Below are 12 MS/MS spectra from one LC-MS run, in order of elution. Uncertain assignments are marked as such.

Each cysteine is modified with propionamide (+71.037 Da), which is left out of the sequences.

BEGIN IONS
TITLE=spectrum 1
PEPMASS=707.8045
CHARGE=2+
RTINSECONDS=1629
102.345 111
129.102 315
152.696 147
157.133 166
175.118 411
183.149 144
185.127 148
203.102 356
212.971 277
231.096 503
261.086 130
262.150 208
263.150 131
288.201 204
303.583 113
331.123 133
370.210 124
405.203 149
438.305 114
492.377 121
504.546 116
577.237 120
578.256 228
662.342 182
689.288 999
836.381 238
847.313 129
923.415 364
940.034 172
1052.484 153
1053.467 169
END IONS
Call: TEMESCSSALER with an M+1 precursor, 99%
Species: Bos taurus
Fragment assignments:
231.10 b2
175.12 y1
923.42 y8
203.10 a2
836.38 y7
662.34 y6

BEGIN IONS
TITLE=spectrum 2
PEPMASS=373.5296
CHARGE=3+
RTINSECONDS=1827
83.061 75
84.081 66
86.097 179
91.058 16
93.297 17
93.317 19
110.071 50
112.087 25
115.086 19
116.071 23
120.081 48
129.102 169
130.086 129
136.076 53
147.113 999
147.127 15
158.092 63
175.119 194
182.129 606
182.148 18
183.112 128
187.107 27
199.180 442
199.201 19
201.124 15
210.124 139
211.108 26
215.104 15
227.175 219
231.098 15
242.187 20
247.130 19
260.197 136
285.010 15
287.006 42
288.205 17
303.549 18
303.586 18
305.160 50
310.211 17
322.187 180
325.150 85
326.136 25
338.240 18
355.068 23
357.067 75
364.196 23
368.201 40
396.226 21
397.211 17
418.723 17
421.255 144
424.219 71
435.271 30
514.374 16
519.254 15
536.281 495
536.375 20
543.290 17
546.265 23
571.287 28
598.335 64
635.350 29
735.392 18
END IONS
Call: PNATHYFLR, 85%
Precursor error: +0.1 ppm
Species: Bos taurus
Fragment assignments:
175.12 y1
86.10 imm. L/I
598.34 y4
158.09 y1-NH3
136.08 imm. Y
110.07 imm. H
120.08 imm. F
368.20 y5^2
435.27 y3
112.09 imm. R-NH3
735.39 y5
288.21 y2
418.72 y6^2

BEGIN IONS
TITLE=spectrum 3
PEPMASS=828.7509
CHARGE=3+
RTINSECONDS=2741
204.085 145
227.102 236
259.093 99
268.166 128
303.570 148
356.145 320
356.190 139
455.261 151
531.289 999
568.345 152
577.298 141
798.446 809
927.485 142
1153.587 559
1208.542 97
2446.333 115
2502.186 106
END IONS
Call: VVNAAIATASSASGEPEEPAVPSATR with an M+2 precursor, 60%
Fragment assignments:
531.29 y5
798.45 y8
1153.59 y11
356.15 internal EPE
227.10 internal EP
568.35 b6
455.26 b5
927.49 y9
577.30 y11^2
356.19 internal VNAA
268.17 internal PAV
259.09 internal EE

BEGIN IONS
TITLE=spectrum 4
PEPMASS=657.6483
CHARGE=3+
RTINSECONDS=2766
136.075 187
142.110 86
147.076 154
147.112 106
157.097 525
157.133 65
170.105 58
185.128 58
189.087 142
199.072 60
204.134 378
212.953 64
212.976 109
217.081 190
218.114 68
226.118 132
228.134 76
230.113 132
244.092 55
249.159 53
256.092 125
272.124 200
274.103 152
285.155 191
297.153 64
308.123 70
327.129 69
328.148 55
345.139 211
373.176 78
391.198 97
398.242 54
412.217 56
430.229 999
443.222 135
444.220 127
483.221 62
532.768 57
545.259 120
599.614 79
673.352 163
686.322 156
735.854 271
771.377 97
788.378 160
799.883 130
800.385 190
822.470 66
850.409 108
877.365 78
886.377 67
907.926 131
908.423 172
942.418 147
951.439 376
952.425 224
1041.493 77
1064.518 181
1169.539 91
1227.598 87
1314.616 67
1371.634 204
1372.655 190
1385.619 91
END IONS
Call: GVN(+0.98)TGAVGSYIYDKDPEGK, 99%
Precursor error: -1.9 ppm
Species: Bos taurus
Fragment assignments:
430.23 y4
157.10 b2
204.13 y2
951.44 y8
735.85 y13^2
345.14 internal N(+0.98)TGA
1371.63 y12
272.12 b3
285.16 internal GAVG
217.08 internal N(+0.98)T
800.39 y15^2+i
136.08 imm. Y
1064.52 y9
908.42 y17^2+i
673.35 y6
788.38 y7
686.32 y12^2
274.10 internal N(+0.98)TG
189.09 internal N(+0.98)T-CO
230.11 internal TGA
907.93 y17^2
799.88 y15^2
256.09 internal N(+0.98)TG-H2O
545.26 y5
850.41 y16^2
147.11 y1
771.38 y14^2
1227.60 y10
373.18 b4
228.13 internal GAV
308.12 internal GSY
1314.62 y11
483.22 b6-H2O
199.07 internal N(+0.98)T-H2O
532.77 y9^2
412.22 y4-H2O

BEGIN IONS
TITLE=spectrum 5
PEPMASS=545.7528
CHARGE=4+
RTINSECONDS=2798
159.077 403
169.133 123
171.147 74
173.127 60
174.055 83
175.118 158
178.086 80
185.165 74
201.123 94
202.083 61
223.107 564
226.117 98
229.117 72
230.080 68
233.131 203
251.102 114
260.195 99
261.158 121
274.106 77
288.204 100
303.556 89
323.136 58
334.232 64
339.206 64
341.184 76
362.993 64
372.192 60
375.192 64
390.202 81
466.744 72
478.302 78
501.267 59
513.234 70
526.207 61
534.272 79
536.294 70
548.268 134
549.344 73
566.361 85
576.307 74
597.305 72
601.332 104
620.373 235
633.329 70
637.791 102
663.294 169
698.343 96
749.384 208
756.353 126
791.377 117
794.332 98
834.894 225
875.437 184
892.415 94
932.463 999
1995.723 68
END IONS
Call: SYM(+15.99)ISADMAHAVHPNYLDK with an M+1 precursor, 85%
Species: Bos taurus
Fragment assignments:
223.11 a2
834.89 y15^2
749.38 y6
791.38 y14^2
251.10 b2
698.34 y12^2
597.31 y10^2
375.19 y6^2

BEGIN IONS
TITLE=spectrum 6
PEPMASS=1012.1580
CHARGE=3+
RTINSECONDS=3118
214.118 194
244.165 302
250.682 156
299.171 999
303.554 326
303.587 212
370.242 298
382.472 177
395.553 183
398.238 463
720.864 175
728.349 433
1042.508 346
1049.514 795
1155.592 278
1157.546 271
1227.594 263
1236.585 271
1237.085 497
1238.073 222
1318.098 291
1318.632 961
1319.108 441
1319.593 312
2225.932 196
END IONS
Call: AINVYGTSEPSQESELTALGEKPEEEPK with an M+2 precursor, 90%
Species: Bos taurus
Fragment assignments:
299.17 b3
1049.51 y19^2
1237.09 y23^2+i
398.24 b4
728.35 y6
1042.51 y9
244.17 y2
370.24 a4
1318.10 y24^2
1155.59 y10
1236.59 y23^2
1157.55 y21^2
1227.59 y23-H2O^2
214.12 internal NV

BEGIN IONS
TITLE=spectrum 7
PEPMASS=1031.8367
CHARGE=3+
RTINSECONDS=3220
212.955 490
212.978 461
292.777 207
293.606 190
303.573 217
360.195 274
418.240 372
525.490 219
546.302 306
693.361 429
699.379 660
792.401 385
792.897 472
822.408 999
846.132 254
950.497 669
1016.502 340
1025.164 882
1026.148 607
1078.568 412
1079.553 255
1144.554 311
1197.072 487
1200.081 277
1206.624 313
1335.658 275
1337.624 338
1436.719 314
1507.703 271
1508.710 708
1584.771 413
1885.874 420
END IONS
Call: TALQREPGSGFSFEFTEQQKEFQATAR with an M+3 precursor, 90%
Species: Bos taurus
Fragment assignments:
822.41 y7
1025.16 prec-NH3^3
1508.71 b14+i
950.50 y8
699.38 b6
792.90 y13^2+i
693.36 y6
1078.57 y9
792.40 y13^2
418.24 y4
1436.72 y12
1206.62 y10
1144.55 b11
546.30 y5
1335.66 y11
1507.70 b14

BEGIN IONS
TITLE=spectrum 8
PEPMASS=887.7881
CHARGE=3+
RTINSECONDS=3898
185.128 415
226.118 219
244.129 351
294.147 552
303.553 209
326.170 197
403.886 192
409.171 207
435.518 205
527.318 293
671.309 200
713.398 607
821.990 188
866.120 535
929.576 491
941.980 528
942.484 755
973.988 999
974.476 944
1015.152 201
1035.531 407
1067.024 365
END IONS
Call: ALVDKWPDFQTVVIRPQEQDM(+15.99)K with an M+2 precursor, 55%
Fragment assignments:
973.99 y16^2
942.48 y16-CH4SO^2+i
713.40 b6
294.15 y2
941.98 y16-CH4SO^2
185.13 b2
1067.02 y17^2
527.32 b5
409.17 y3

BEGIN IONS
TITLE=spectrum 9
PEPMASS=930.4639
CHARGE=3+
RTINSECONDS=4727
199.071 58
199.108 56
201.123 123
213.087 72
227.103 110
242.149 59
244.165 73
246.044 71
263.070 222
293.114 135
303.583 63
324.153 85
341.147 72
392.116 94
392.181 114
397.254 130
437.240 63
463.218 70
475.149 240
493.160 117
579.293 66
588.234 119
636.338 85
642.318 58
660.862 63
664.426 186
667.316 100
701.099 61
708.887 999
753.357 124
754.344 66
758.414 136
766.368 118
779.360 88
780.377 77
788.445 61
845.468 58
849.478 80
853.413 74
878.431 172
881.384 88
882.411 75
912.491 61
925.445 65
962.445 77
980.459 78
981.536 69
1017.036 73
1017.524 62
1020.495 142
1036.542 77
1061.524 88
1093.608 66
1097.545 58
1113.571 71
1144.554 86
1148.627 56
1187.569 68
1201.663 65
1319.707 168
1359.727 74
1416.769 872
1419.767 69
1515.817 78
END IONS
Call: DM(+15.99)ETIGFAVYEVPPELMGQPAVHLK with an M+2 precursor, 90%
Species: Bos taurus
Fragment assignments:
708.89 y13^2
1416.77 y13
475.15 b4-H2O
263.07 b2
664.43 y6
1319.71 y12
758.41 y14^2
293.11 internal YE
397.25 y3
588.23 b5-H2O
493.16 b4
392.18 internal VYE
227.10 internal PE
392.12 b3
881.38 b8
324.15 internal PPE
849.48 y8
1515.82 y14
962.45 b9-H2O
463.22 internal AVYE
1093.61 y10
437.24 internal PPEL
199.07 b2-CH4SO
199.11 internal PE-CO

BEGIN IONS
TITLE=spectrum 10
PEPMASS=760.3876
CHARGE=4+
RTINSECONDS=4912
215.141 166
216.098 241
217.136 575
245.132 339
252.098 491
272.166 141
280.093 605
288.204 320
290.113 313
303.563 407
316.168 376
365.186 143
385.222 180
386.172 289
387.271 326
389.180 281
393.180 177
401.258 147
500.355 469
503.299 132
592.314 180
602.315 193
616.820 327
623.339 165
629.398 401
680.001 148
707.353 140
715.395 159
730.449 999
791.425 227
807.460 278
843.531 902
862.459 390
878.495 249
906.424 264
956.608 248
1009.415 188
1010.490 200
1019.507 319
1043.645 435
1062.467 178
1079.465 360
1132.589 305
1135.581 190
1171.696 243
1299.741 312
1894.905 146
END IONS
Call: MIALYDNEEVGSESAQGAQSLLTELVLR with an M+2 precursor, 98%
Species: Bos taurus
Fragment assignments:
730.45 y6
843.53 y7
217.14 a2
500.36 y4
1043.65 y9
629.40 y5
316.17 b3
1079.47 b9
245.13 b2
387.27 y3
288.20 y2
1299.74 y12
956.61 y8
1171.70 y10
216.10 internal QS
592.31 b5
707.35 b6

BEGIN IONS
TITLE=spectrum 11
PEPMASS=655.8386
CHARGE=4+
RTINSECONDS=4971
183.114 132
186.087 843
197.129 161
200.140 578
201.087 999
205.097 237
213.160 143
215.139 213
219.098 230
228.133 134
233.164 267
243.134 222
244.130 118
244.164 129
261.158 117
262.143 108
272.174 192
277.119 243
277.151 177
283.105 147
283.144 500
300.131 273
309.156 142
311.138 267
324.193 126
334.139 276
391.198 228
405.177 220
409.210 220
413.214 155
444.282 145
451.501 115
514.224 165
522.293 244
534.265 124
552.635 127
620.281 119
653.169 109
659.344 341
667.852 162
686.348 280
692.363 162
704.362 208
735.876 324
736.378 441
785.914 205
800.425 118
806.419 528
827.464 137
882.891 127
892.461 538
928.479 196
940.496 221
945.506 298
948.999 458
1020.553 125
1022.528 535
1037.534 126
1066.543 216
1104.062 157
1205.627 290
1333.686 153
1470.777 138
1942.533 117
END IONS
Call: NANLYFLDVVHQANTIFHLFDK with an M+1 precursor, 99%
Species: Bos taurus
Fragment assignments:
186.09 b2
200.14 internal NL-CO
892.46 y15^2
1022.53 y17^2
806.42 y6
283.14 internal YF-CO
949.00 y16^2
736.38 y18^3
659.34 y5
735.88 y12^2
1205.63 y10
300.13 b3
311.14 internal YF
233.16 internal FL-CO
522.29 y4
391.20 y3-H2O
940.50 y16-NH3^2
409.21 y3
215.14 internal TI
197.13 internal TI-H2O
1104.06 y18^2
413.21 b4
1333.69 y11
283.11 b3-NH3
228.13 internal NL
1020.55 y8
244.13 y2-H2O
261.16 internal FL
262.14 y2

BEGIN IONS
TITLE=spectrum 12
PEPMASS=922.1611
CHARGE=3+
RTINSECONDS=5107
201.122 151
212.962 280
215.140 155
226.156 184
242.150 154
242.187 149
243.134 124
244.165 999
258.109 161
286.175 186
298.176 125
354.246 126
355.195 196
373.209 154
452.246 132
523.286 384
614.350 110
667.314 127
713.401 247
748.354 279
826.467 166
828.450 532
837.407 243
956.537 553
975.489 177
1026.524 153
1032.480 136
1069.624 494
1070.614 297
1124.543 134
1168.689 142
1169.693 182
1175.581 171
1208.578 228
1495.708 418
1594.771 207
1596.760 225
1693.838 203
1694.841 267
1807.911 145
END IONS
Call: YSNFDILRDELEVVLKDVLQEPK with an M+2 precursor, 90%
Species: Bos taurus
Fragment assignments:
244.17 y2
956.54 y8
828.45 y7
1069.62 y9
1495.71 b12
748.35 b12^2
1694.84 b14+i
1594.77 b13
1693.84 b14
355.20 y3-H2O
226.16 y2-H2O
1169.69 y10+i
258.11 internal QE
215.14 internal EL-CO
242.15 internal LQ
373.21 y3
242.19 internal LK
1168.69 y10
1124.54 b9
243.13 internal EL
614.35 y5

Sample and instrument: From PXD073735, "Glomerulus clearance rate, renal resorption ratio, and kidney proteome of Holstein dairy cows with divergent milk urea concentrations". Sample from Bos taurus. Sample details: strain: German Holstein; material: kidney cortex and medulla; medium: total mixed ration, 15% crude protein. Proteolysis: trypsin. Data were collected on Q Exactive HF.